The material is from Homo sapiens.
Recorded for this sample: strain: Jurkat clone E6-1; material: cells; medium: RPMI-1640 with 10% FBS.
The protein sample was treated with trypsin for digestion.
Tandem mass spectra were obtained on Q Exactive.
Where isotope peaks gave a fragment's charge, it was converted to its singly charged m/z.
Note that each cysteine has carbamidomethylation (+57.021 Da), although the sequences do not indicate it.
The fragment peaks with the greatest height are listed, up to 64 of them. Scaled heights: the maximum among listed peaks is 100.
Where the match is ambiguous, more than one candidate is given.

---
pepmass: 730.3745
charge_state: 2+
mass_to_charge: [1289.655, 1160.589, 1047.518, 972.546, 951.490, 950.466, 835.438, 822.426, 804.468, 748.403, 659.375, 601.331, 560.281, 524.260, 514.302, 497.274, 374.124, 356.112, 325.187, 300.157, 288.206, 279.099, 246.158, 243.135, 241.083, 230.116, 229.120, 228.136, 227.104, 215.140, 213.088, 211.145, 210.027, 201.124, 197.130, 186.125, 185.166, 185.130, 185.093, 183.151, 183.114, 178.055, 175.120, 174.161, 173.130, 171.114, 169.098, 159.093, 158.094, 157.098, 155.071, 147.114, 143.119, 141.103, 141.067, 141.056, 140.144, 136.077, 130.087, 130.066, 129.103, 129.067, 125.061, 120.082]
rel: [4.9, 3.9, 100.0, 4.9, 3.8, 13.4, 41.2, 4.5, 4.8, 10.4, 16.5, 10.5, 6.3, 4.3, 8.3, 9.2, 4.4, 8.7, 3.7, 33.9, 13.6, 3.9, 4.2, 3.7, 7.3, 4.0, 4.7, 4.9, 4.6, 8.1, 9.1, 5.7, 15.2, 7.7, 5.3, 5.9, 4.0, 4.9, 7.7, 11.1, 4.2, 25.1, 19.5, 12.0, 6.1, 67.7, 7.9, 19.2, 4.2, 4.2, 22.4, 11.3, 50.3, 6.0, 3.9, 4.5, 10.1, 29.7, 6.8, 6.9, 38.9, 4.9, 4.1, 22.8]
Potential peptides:
  AVELPDSFSPELR, probability 99%
Chemical formula: C65H102N16O22; Precursor error: -0.7 ppm; Bond coverage: 10 of 12; From protein: Beta-adrenergic receptor kinase 1 (GRK2, P25098); Residues: 410-422; Precursor neutral mass: 1458.734 Da; Order taken from the database: A1-V2, P10-E11
Marked peaks:
imm. F: 120.082
a2: 143.119
int(SP-CO): 157.098
y1-NH3: 158.094
b2: 171.114
y1: 175.120
int(LP-CO): 183.151
int(SP): 185.093
int(VE-CO): 201.124
int(LP): 211.145
int(PD): 213.088
int(EL-CO): 215.140
int(PE): 227.104
int(VE): 229.120
int(EL): 243.135
y2: 288.206
b3: 300.157
y4-NH3: 497.274
y4: 514.302
y9^2+: 524.260
y5: 601.331
y6: 748.403
y7: 835.438
y8: 950.466
y9: 1047.518
y11: 1289.655